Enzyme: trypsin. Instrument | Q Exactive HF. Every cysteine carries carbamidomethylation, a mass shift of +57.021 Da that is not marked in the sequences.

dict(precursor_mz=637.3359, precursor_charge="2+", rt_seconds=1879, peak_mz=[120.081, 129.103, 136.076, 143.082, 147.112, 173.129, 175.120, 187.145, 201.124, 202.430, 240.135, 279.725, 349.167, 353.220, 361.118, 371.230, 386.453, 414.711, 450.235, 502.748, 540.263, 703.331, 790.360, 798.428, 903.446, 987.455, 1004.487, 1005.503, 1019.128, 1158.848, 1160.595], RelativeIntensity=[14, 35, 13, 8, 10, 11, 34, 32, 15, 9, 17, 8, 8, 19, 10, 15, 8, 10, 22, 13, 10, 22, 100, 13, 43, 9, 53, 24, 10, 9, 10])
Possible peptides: {"LGVTISYNNHR": 0.99}
Modified residues: none
Elemental formula: C55H88N18O17
Precursor error: -0.2 ppm
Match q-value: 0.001
Order taken from the database: G2-V3, N8-H10
Ions assigned:
136.08  immonium Y
173.13  int(VT-28)
175.12  y1
201.12  int(VT)
353.22  b4-18
371.23  b4
502.75  y8^2
540.26  y4
703.33  y5
790.36  y6
903.45  y7
987.46  y8-17
1004.49  y8
1160.60  y10